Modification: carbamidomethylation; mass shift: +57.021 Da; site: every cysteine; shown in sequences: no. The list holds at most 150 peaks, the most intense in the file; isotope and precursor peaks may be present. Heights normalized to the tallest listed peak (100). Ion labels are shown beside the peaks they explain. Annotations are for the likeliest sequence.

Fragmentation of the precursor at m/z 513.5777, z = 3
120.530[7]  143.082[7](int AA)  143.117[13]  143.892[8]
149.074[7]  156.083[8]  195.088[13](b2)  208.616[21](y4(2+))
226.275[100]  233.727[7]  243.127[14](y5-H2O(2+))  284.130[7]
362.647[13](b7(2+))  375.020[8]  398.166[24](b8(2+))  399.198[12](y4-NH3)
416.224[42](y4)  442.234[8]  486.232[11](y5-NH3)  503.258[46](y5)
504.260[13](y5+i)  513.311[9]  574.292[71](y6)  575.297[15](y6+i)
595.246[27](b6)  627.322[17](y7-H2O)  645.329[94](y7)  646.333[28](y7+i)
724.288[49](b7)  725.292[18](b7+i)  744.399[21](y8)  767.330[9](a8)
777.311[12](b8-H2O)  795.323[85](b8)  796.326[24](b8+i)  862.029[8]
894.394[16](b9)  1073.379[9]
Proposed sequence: GHEDGVEAVAASPSGR
Match probability: 99%
Alternative assignments: none in contention
PTMs: none | Elemental formula: C62H99N21O25 | Theoretical neutral mass: 1537.7121 Da | Intensity explained: 78% | Cleavages seen: 8 of 15 | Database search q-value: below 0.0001 | Measured neutral mass: 1537.711 Da

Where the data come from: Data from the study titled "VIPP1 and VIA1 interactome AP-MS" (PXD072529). The study covers Synechocystis sp. PCC 6803 and Chlamydomonas reinhardtii. Experimental condition: extract: co-immunoprecipitation eluate, in-gel trypsin digest. enzyme=trypsin. The method of fragmentation was HCD.